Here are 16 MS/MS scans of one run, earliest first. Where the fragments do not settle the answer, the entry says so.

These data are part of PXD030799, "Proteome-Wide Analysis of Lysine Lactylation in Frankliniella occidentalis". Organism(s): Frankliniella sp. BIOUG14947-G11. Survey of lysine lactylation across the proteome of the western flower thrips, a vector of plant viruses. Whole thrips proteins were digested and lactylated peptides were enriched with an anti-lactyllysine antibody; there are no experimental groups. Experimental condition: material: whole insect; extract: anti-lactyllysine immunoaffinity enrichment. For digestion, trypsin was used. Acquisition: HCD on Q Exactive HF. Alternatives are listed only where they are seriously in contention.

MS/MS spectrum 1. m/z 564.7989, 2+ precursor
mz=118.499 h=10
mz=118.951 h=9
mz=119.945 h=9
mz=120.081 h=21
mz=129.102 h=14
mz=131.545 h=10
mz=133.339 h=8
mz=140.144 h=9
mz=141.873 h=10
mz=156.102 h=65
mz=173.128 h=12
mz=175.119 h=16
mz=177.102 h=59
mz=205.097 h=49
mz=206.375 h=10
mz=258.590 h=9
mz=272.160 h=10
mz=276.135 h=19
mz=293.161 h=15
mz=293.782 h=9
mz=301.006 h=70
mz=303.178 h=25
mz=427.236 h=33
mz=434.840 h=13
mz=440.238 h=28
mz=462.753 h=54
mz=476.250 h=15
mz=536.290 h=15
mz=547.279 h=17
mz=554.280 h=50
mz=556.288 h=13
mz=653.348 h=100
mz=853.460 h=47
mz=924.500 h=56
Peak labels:
175.12 → y1
303.18 → y2
440.24 → y3
554.28 → y4
653.35 → y5
853.46 → y6
427.24 → y6²⁺
924.50 → y7
462.75 → y7²⁺
536.29 → y8²⁺
205.10 → b2
276.14 → b3
476.25 → b4
177.10 → a2
556.29 → p-NH3²⁺
272.16 → AK[Lactyl] internal
120.08 → immonium F
Assignment: GFAK[Lactyl]VNHQR
Probability correct: 90%
Lower-ranked matches: -
Share of listed intensity explained: 67% | Neutral mass: 1127.583 Da

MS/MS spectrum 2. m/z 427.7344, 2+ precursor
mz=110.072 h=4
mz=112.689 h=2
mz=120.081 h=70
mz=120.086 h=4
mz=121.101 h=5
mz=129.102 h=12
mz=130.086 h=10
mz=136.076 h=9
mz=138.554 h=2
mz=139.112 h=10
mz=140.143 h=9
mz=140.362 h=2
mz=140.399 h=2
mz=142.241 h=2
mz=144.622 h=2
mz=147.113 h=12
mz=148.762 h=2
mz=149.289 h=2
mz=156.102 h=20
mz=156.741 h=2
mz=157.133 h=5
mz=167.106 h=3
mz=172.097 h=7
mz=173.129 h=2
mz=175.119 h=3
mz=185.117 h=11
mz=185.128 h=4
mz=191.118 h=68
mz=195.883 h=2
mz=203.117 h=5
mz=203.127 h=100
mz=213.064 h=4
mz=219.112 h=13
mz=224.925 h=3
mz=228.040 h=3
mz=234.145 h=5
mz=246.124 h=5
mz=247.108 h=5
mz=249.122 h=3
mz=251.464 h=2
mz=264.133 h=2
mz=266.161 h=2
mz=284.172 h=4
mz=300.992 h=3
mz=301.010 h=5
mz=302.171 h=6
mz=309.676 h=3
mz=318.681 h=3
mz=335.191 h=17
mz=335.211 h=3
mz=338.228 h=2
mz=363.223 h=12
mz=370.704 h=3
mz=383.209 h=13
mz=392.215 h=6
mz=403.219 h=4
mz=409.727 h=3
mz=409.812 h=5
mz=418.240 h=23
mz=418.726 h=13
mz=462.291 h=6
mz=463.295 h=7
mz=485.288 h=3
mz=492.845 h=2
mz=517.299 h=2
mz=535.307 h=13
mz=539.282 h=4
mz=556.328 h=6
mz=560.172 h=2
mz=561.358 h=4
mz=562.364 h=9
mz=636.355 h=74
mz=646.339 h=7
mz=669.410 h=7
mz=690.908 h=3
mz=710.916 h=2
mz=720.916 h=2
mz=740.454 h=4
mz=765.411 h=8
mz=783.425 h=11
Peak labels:
147.11 → y1
234.15 → y2
335.19 → y3
535.31 → y4
636.36 → y5
318.68 → y5²⁺
783.43 → y6
392.22 → y6²⁺
219.11 → b2
129.10 → y1-H2O
130.09 → y1-NH3
517.30 → y4-H2O
309.68 → y5-H2O²⁺
765.41 → y6-H2O
383.21 → y6-H2O²⁺
191.12 → a2
418.73 → p-H2O²⁺
249.12 → FT internal
302.17 → TK[Lactyl] internal
403.22 → TK[Lactyl]T internal
120.08 → immonium F
Assignment: AFTK[Lactyl]TSK
Probability correct: 90%
Lower-ranked matches: -
Share of listed intensity explained: 49% | Neutral mass: 853.454 Da

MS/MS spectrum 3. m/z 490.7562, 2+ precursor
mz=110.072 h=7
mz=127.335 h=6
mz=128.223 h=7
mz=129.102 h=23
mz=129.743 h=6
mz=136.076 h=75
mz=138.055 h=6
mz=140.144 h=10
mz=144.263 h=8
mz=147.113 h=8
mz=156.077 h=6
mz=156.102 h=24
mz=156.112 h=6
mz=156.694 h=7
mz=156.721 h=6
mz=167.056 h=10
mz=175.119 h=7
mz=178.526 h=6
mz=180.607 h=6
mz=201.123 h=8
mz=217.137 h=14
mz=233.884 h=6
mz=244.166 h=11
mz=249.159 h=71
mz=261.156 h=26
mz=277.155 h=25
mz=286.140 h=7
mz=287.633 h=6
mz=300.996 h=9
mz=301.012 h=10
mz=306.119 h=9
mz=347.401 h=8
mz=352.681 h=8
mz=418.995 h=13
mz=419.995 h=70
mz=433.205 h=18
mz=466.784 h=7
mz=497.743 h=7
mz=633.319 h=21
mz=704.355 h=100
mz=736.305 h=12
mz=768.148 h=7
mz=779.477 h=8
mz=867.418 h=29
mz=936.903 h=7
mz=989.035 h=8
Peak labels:
147.11 → y1
261.16 → y2
433.21 → y4
633.32 → y5
704.36 → y6
352.68 → y6²⁺
867.42 → y7
277.16 → b2
129.10 → y1-H2O
249.16 → a2
136.08 → immonium Y
Assignment: LYAK[Lactyl]GDNK
Probability correct: 90%
Lower-ranked matches: -
Share of listed intensity explained: 53% | Neutral mass: 979.498 Da

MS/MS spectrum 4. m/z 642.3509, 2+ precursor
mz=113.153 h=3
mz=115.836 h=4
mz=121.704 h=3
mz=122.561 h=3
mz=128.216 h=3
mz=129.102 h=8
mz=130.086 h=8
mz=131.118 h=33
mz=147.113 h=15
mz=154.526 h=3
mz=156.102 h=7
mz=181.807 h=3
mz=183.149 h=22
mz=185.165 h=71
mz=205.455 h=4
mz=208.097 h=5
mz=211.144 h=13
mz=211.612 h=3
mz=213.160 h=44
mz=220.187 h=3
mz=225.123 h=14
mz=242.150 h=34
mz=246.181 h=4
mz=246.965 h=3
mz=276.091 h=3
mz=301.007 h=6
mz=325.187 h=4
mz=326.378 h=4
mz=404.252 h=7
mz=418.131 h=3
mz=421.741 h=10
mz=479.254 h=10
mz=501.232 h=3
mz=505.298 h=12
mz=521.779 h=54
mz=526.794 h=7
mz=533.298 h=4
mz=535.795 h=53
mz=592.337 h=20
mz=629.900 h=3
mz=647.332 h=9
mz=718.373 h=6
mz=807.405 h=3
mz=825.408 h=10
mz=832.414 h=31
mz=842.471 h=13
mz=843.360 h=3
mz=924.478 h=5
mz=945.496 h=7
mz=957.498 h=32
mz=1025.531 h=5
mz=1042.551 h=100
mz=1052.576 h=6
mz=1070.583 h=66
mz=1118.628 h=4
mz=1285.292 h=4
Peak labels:
147.11 → y1
533.30 → y4
647.33 → y5
718.37 → y6
832.41 → y7
945.50 → y8
1042.55 → y9
521.78 → y9²⁺
242.15 → b2
129.10 → y1-H2O
130.09 → y1-NH3
1025.53 → y9-NH3
225.12 → b2-NH3
325.19 → PIN internal
501.23 → ANK[Lactyl]D internal
Assignment: LQPINANK[Lactyl]DAK
Probability correct: 90%
Lower-ranked matches: -
Share of listed intensity explained: 37% | Neutral mass: 1282.687 Da

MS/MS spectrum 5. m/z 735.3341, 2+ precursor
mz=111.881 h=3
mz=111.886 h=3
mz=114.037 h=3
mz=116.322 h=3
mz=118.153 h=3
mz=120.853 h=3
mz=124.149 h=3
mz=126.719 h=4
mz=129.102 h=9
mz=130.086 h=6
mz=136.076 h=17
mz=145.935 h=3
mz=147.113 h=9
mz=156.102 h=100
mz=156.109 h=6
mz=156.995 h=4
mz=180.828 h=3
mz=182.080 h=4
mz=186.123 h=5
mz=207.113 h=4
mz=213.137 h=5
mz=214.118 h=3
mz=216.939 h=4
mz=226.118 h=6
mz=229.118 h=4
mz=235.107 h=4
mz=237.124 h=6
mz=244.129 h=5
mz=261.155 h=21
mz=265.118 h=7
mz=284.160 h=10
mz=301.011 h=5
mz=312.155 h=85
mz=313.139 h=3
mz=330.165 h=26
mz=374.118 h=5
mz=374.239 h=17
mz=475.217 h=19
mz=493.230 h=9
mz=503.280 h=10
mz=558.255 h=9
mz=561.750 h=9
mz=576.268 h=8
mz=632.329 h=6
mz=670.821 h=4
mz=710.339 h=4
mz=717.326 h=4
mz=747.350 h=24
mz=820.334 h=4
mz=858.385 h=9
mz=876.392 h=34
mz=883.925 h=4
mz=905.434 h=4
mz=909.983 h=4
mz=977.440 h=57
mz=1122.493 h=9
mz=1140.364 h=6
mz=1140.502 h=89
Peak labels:
147.11 → y1
261.16 → y2
374.24 → y3
503.28 → y4
632.33 → y5
747.35 → y6
876.39 → y7
977.44 → y8
1140.50 → y9
330.17 → b2
493.23 → b3
129.10 → y1-H2O
130.09 → y1-NH3
244.13 → y2-NH3
858.39 → y7-H2O
1122.49 → y9-H2O
561.75 → y9-H2O²⁺
312.16 → b2-H2O
313.14 → b2-NH3
475.22 → b3-H2O
576.27 → b4-H2O
820.33 → b6-H2O
237.12 → YT-CO internal
265.12 → YT internal
374.12 → EDE internal
136.08 → immonium Y
Assignment: EK[Lactyl]YTEDEELNK
Probability correct: 90%
Lower-ranked matches: -
Share of listed intensity explained: 68% | Neutral mass: 1468.654 Da

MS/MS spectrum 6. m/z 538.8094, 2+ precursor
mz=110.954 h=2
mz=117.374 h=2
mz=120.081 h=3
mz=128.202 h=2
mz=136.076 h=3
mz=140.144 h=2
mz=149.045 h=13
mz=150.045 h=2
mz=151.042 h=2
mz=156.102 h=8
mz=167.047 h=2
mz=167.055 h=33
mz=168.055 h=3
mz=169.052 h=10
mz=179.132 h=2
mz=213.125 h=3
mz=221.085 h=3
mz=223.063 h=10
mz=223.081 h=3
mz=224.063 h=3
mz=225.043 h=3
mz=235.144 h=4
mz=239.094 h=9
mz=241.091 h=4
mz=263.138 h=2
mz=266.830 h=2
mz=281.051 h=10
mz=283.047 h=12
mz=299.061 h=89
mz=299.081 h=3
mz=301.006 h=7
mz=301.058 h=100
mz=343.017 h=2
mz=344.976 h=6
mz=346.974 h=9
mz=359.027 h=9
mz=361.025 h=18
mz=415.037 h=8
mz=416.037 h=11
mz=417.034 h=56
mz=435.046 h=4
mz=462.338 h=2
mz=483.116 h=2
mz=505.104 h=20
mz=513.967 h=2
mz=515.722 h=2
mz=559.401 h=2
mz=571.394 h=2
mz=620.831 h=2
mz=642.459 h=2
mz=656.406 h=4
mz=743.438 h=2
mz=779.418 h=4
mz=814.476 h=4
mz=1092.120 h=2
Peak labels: no assignments
Assignment: no reliable match
Neutral mass: 1075.604 Da

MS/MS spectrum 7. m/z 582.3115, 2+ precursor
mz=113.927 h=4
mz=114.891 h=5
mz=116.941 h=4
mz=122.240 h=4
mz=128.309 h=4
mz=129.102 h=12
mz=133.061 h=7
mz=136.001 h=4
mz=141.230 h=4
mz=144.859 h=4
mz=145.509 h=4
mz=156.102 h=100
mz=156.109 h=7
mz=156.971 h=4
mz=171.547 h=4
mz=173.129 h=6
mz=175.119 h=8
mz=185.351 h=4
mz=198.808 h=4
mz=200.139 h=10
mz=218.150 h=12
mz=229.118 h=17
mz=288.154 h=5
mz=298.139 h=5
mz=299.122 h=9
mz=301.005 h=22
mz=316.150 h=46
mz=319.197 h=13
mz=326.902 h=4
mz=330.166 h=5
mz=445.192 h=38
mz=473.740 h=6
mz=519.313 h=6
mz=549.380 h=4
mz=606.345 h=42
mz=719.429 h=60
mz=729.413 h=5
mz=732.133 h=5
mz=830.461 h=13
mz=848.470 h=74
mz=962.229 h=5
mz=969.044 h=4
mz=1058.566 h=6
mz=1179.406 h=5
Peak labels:
218.15 → y2
319.20 → y3
519.31 → y5
606.35 → y6
719.43 → y7
848.47 → y8
316.15 → b2
445.19 → b3
473.74 → b8²⁺
129.10 → y1-H2O
200.14 → y2-H2O
830.46 → y8-H2O
298.14 → b2-H2O
299.12 → b2-NH3
288.15 → a2
330.17 → K[Lactyl]E internal
Assignment: DK[Lactyl]EISSLTAK
Probability correct: 90%
Lower-ranked matches: -
Share of listed intensity explained: 58% | Neutral mass: 1162.608 Da

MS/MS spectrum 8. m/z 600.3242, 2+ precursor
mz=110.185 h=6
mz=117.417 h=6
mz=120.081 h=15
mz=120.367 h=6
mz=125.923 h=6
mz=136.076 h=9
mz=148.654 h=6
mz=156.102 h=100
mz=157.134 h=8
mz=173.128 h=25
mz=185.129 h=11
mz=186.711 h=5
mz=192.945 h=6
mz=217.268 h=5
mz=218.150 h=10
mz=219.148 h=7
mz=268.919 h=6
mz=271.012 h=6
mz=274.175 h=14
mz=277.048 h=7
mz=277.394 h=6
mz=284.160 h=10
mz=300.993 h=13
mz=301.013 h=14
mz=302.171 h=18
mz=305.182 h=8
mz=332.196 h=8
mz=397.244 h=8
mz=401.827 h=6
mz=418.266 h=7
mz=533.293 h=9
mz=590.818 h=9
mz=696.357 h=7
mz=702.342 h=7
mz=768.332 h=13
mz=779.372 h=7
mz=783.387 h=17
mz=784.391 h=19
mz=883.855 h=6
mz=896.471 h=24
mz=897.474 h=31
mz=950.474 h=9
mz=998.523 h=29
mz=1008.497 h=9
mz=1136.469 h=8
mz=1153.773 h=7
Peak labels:
218.15 → y2
305.18 → y3
418.27 → y4
533.29 → y5
696.36 → y6
783.39 → y7
896.47 → y8
302.17 → b2
284.16 → b2-H2O
397.24 → b3-H2O
173.13 → a1
274.18 → a2
136.08 → immonium Y
784.39 → y7 isotope
897.47 → y8 isotope
Assignment: K[Lactyl]TLSYDLSAK via the M+2 peak
Probability correct: 90%
Lower-ranked matches: -
Share of listed intensity explained: 37% | Neutral mass: 1198.634 Da (M+2 peak)

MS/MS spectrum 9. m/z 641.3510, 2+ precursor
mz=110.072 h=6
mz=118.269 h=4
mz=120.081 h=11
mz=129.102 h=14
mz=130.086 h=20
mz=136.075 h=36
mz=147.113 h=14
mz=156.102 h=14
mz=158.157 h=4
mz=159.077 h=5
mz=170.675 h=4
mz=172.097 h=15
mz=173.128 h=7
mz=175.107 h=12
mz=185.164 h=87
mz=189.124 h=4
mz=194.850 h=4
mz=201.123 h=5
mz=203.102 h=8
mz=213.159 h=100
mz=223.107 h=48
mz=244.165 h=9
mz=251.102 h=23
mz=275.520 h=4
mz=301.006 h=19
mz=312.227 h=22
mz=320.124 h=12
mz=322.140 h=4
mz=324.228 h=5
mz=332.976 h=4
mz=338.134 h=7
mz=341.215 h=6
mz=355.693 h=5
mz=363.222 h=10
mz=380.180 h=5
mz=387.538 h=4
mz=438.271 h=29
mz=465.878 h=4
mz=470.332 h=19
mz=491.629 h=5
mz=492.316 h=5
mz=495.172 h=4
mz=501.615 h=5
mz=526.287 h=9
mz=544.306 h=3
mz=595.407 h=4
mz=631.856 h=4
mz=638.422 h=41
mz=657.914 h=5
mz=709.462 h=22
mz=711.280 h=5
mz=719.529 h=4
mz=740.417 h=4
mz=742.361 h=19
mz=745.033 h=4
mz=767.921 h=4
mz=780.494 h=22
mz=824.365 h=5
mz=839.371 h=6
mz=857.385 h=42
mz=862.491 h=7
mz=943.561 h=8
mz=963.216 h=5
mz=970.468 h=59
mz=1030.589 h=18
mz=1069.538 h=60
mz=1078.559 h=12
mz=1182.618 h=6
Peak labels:
147.11 → y1
470.33 → y4
638.42 → y6
709.46 → y7
780.49 → y8
943.56 → y9
1030.59 → y10
251.10 → b2
338.13 → b3
129.10 → y1-H2O
130.09 → y1-NH3
320.12 → b3-H2O
223.11 → a2
322.14 → SYA internal
324.23 → PII internal
492.32 → PAPII internal
136.08 → immonium Y
Assignment: SYSYAAPAPIIK via the M+1 peak
Probability correct: 99%
Lower-ranked matches: -
Share of listed intensity explained: 32% | Neutral mass: 1280.687 Da (M+1 peak)

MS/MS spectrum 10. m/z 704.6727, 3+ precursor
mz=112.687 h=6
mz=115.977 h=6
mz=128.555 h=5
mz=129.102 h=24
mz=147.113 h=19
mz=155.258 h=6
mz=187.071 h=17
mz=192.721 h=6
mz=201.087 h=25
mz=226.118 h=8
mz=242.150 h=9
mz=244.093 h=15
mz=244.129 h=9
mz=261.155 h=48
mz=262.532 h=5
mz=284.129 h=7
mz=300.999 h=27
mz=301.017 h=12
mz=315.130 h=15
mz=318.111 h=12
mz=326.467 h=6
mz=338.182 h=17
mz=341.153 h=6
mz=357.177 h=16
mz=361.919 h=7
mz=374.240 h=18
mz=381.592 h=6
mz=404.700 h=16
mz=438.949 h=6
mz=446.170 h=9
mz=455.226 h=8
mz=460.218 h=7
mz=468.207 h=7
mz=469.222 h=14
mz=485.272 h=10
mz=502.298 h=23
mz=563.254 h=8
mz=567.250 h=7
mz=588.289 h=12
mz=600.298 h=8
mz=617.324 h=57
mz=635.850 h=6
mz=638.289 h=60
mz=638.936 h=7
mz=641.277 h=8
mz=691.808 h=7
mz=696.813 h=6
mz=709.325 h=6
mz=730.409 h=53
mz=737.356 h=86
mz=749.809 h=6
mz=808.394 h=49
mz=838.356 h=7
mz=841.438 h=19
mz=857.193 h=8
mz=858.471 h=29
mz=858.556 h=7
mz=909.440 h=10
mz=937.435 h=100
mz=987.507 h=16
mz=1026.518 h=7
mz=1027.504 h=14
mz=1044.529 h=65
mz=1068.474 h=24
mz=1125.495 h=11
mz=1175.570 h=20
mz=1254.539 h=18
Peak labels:
147.11 → y1
261.16 → y2
374.24 → y3
502.30 → y4
617.32 → y5
730.41 → y6
858.47 → y7
987.51 → y8
1044.53 → y9
1175.57 → y10
588.29 → y10²⁺
338.18 → b2
567.25 → b4
284.13 → b4²⁺
638.29 → b5
737.36 → b6
808.39 → b7
404.70 → b7²⁺
937.44 → b8
469.22 → b8²⁺
1068.47 → b9
1125.50 → b10
563.25 → b10²⁺
1254.54 → b11
691.81 → b12²⁺
129.10 → y1-H2O
244.13 → y2-NH3
485.27 → y4-NH3
600.30 → y5-NH3
841.44 → y7-NH3
1026.52 → y9-H2O
1027.50 → y9-NH3
460.22 → b8-H2O²⁺
909.44 → a8
187.07 → DA internal
201.09 → AE internal
242.15 → QI internal
244.09 → DQ internal
315.13 → GEQ internal
318.11 → EMG internal
357.18 → QID internal
446.17 → MGEQ internal
Assignment: K[Lactyl]HNDAVAEMGEQIDQLNK
Probability correct: 90%
Lower-ranked matches: -
Share of listed intensity explained: 84% | Neutral mass: 2110.996 Da

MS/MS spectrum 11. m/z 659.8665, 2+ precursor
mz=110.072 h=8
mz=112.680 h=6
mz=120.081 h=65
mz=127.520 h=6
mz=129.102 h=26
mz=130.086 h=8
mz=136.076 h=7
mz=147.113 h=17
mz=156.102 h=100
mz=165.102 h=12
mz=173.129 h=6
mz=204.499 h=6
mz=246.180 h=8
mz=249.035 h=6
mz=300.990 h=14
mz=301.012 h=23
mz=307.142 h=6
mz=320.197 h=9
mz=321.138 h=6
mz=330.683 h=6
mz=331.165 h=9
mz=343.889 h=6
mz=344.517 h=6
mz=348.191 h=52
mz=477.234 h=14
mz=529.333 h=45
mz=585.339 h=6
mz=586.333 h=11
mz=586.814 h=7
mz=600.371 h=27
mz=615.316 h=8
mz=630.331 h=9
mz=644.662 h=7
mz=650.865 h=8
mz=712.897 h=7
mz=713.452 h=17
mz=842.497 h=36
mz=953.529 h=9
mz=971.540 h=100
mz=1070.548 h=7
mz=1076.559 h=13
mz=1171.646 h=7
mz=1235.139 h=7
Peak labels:
147.11 → y1
246.18 → y2
529.33 → y5
600.37 → y6
713.45 → y7
842.50 → y8
971.54 → y9
1171.65 → y10
586.33 → y10²⁺
348.19 → b2
477.23 → b3
586.81 → b10²⁺
129.10 → y1-H2O
130.09 → y1-NH3
953.53 → y9-H2O
331.17 → b2-NH3
320.20 → a2
650.87 → p-H2O²⁺
120.08 → immonium F
Assignment: FK[Lactyl]EELAPVSVK
Probability correct: 90%
Lower-ranked matches: -
Share of listed intensity explained: 62% | Neutral mass: 1317.718 Da

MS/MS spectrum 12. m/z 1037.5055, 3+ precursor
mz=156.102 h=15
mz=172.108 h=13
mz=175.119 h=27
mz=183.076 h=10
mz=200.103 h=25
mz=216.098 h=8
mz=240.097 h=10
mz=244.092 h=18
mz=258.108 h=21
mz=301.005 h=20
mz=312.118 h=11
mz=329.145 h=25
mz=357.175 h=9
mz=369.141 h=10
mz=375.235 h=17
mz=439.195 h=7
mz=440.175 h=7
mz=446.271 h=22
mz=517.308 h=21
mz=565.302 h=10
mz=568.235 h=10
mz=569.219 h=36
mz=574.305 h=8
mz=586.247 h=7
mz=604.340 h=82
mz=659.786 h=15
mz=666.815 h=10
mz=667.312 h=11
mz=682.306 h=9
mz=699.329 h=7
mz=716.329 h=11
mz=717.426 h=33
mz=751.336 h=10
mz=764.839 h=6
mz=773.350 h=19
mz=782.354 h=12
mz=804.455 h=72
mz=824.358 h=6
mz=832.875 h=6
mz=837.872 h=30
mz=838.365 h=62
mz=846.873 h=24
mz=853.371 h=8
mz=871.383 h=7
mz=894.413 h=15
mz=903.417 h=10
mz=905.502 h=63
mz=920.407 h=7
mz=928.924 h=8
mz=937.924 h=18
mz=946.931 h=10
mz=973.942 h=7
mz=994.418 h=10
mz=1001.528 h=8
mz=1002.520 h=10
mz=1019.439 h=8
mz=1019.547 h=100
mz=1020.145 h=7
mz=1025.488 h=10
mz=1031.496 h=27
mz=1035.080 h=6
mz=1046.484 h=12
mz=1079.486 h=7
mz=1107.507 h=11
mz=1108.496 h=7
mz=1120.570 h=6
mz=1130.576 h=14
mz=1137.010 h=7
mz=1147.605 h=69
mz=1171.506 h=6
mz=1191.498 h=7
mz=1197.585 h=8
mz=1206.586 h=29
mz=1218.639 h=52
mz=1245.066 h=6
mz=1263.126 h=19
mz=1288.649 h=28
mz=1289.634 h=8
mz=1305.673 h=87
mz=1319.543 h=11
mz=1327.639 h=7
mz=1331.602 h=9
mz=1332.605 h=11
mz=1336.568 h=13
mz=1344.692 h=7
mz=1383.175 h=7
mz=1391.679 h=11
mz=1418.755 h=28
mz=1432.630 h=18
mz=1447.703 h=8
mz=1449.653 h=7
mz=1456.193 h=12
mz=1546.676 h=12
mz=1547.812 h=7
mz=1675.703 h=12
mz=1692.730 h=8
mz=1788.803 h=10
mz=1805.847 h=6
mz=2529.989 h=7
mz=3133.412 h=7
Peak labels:
175.12 → y1
375.24 → y2
446.27 → y3
517.31 → y4
604.34 → y5
717.43 → y6
804.46 → y7
905.50 → y8
1019.55 → y9
1147.61 → y10
574.31 → y10²⁺
1218.64 → y11
1305.67 → y12
1418.76 → y13
1547.81 → y14
1120.57 → y20²⁺
1206.59 → y22²⁺
1263.13 → y23²⁺
1327.64 → y24²⁺
1391.68 → y25²⁺
1456.19 → y26²⁺
200.10 → b2
329.15 → b3
586.25 → b5
699.33 → b6
871.38 → b8
1079.49 → b10
1336.57 → b12
1449.65 → b13
782.35 → b14²⁺
1692.73 → b15
846.87 → b15²⁺
1805.85 → b16
903.42 → b16²⁺
946.93 → b17²⁺
1046.48 → b19²⁺
1001.53 → y9-H2O
1002.52 → y9-NH3
1130.58 → y10-NH3
565.30 → y10-H2O²⁺
1288.65 → y12-NH3
1197.59 → y22-H2O²⁺
1383.18 → y25-NH3²⁺
1447.70 → y26-NH3²⁺
183.08 → b2-NH3
312.12 → b3-NH3
439.20 → b4-H2O
440.18 → b4-NH3
568.24 → b5-H2O
569.22 → b5-NH3
682.31 → b6-NH3
853.37 → b8-H2O
1191.50 → b11-NH3
1319.54 → b12-NH3
659.79 → b12-H2O²⁺
1432.63 → b13-NH3
716.33 → b13-H2O²⁺
1546.68 → b14-NH3
773.35 → b14-H2O²⁺
1675.70 → b15-NH3
837.87 → b15-H2O²⁺
838.37 → b15-NH3²⁺
1788.80 → b16-NH3
894.41 → b16-H2O²⁺
937.92 → b17-H2O²⁺
973.94 → b18-NH3²⁺
1245.07 → b23-H2O²⁺
172.11 → a2
1031.50 → p-H2O³⁺
216.10 → NT internal
240.10 → EQ-H2O internal
244.09 → NE internal
258.11 → EQ internal
357.18 → LNE internal
Assignment: QAEQELGDAHEQLNELSAQNTSISAAK[Lactyl]R
Probability correct: 90%
Lower-ranked matches: -
Share of listed intensity explained: 87% | Neutral mass: 3109.495 Da

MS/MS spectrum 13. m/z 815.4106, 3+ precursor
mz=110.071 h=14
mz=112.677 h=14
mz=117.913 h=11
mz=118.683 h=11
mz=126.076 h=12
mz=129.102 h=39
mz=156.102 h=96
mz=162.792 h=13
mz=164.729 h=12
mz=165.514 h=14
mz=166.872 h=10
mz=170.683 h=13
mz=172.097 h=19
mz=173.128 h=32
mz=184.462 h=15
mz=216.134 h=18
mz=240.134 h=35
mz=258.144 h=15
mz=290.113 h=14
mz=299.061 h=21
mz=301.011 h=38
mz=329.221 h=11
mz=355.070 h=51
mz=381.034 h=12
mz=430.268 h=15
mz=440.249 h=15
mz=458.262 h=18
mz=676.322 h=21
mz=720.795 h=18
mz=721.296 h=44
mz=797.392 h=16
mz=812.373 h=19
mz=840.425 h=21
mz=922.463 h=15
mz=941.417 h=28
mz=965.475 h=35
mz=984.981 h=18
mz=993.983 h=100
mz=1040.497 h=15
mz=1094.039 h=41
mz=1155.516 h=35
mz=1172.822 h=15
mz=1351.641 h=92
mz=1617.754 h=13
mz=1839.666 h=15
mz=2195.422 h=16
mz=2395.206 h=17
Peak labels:
812.37 → y7
941.42 → y8
1040.50 → y9
1155.52 → y10
1351.64 → y12
676.32 → y12²⁺
840.43 → y15²⁺
993.98 → y18²⁺
1094.04 → y19²⁺
258.14 → b3
458.26 → b4
129.10 → y1-H2O
984.98 → y18-H2O²⁺
240.13 → b3-H2O
440.25 → b4-H2O
430.27 → a4
216.13 → SK internal
Assignment: GSIK[Lactyl]GSYLSKPVDVEFNSESTK
Probability correct: 40%
Lower-ranked matches: -
Neutral mass: 2443.210 Da

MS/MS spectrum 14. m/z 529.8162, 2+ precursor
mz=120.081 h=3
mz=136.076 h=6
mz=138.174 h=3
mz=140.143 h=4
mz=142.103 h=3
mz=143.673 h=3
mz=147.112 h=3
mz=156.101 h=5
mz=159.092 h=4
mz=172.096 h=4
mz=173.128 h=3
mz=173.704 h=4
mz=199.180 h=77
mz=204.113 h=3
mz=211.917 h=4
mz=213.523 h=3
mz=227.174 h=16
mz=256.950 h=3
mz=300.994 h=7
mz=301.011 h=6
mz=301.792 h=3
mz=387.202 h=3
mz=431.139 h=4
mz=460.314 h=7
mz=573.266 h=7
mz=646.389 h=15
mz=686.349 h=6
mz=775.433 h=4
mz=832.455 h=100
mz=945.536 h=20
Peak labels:
147.11 → y1
460.31 → y3
646.39 → y4
775.43 → y5
832.46 → y6
945.54 → y7
227.17 → b2
199.18 → a2
387.20 → WK[Lactyl] internal
573.27 → GEWK[Lactyl] internal
159.09 → immonium W
Assignment: IIGEWK[Lactyl]LK
Probability correct: 85%
Lower-ranked matches: -
Share of listed intensity explained: 77% | Neutral mass: 1057.618 Da

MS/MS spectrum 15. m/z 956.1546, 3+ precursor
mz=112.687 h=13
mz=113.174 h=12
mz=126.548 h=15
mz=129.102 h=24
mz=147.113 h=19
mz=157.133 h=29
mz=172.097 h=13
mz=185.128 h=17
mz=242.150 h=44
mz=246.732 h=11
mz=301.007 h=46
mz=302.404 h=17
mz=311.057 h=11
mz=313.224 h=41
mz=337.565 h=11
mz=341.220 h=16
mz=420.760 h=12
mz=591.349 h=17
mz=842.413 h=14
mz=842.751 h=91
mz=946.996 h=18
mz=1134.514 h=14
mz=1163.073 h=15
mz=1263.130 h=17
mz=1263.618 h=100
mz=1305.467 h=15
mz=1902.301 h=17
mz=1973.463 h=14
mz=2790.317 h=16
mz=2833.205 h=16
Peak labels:
147.11 → y1
591.35 → y5
1263.13 → y21²⁺
185.13 → b2
242.15 → b3
341.22 → b4
129.10 → y1-H2O
157.13 → a2
313.22 → a4
Assignment: ALGVPLVEHQ[Deamidated]TDLMK[hydroxyisobutyryl]GEHMTPAYLK via the M+1 peak
Probability correct: 40%
Lower-ranked matches: -
Neutral mass: 2865.442 Da (M+1 peak)

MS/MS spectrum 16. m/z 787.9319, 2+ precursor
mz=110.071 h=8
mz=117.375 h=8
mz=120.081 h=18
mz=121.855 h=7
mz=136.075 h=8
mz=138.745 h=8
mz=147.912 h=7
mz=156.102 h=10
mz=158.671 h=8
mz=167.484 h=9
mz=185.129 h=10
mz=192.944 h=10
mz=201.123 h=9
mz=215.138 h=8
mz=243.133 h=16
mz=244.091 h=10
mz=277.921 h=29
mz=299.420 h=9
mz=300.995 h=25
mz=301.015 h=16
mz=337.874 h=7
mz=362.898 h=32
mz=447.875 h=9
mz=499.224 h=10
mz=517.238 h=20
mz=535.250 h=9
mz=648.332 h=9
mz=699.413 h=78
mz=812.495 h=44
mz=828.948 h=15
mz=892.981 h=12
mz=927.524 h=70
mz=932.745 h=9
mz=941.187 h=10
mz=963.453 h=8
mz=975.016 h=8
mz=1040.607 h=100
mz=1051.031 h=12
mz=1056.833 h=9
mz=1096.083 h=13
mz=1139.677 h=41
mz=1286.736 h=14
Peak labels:
699.41 → y5
812.50 → y6
927.52 → y7
1040.61 → y8
1139.68 → y9
1286.74 → y10
535.25 → b6
648.33 → b7
517.24 → b6-H2O
120.08 → immonium F
Assignment: GSGSFVIDIPK[Lactyl]VQR
Probability correct: 40%
Lower-ranked matches: -
Neutral mass: 1573.849 Da